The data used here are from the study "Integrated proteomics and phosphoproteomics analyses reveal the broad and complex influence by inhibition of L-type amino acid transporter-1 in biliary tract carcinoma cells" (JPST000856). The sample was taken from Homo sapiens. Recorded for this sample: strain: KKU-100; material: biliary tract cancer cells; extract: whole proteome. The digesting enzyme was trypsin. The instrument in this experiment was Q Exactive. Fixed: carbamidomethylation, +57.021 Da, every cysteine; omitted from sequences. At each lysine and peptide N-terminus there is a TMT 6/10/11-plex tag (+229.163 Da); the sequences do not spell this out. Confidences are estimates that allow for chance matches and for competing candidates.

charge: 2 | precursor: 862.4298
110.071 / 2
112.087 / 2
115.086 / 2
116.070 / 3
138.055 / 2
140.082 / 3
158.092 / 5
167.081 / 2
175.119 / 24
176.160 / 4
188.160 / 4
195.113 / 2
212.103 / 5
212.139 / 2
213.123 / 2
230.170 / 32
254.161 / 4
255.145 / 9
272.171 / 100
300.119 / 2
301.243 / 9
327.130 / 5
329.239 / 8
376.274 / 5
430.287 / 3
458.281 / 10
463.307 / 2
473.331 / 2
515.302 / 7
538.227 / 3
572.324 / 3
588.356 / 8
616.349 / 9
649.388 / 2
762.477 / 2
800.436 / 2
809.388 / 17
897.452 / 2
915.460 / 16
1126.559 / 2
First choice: VEGTPSDPNPNDPR
Chance of being right: 99%
Elemental formula: C69[13C]4H115N20[15N]O27 | Monoisotopic mass: 1722.8376 Da | Mass error: +4.3 ppm | Bonds covered: 9 of 13 | Stretches of unproven order: P5-S6, P8-N9, P10-D12
Fragment ions:
R-NH3 immonium	112.087
y1-NH3	158.092
y1	175.119
int. PN	212.103
cleaved tag	230.170
y2-H2O	254.161
y2-NH3	255.145
y2	272.171
int. PSD	300.119
a1	301.243
int. DPN	327.130
b1	329.239
a2	430.287
b2	458.281
b3	515.302
int. PNPND	538.227
a4	588.356
b4	616.349
b6	800.436
y7	809.388
b7-H2O	897.452
b7	915.460
b9	1126.559